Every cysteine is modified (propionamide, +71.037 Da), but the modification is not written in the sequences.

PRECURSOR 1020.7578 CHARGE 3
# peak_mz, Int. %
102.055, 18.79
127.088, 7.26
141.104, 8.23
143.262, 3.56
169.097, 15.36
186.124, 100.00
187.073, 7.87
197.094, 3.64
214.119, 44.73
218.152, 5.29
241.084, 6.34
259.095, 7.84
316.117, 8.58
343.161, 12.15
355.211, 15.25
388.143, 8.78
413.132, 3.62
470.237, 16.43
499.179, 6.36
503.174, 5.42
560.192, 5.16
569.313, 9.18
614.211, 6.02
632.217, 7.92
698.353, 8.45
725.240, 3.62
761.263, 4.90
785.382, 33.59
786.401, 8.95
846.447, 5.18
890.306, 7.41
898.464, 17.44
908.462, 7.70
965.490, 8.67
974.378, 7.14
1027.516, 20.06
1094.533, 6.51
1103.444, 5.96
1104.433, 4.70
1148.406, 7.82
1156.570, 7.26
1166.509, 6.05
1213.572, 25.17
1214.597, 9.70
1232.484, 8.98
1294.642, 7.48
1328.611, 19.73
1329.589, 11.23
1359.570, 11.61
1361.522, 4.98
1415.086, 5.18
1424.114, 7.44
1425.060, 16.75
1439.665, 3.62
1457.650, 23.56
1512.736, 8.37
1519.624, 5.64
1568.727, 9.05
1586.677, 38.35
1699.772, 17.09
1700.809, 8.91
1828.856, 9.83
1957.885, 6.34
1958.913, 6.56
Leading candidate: NVEGSNEDEEEEIEEDGEEISEVDHAK (0.99)
PTMs: none
Monoisotopic mass: 3059.2487 Da
Error: +0.9 ppm
Explained intensity: 69%
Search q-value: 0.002
Observed mass: 3059.252 Da
Order not shown by the fragments: N1-V2, G4-E9, A26-K27
What each peak is:
- E immonium, 102.055
- a2+, 186.124
- internal-EG, 187.073
- b2-NH3+, 197.094
- b2+, 214.119
- y2+, 218.152
- internal-EE-H2O, 241.084
- internal-EE, 259.095
- internal-GEE, 316.117
- b3+, 343.161
- y3+, 355.211
- y4+, 470.237
- y5+, 569.313
- y6+, 698.353
- y7+, 785.382
- y8+, 898.464
- b9+, 974.378
- y9+, 1027.516
- y10+, 1156.570
- y11+, 1213.572
- b11+, 1232.484
- y12+, 1328.611
- y24++, 1359.570
- b12+, 1361.522
- y25-H2O++, 1415.086
- y25++, 1424.114
- y13-H2O+, 1439.665
- y13+, 1457.650
- y14+, 1586.677
- y15+, 1699.772
- y16+, 1828.856
- y17+, 1957.885

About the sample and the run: Species: Arabidopsis thaliana. Proteins were digested with trypsin. Tandem mass spectra were obtained on LTQ Orbitrap Elite by means of HCD fragmentation.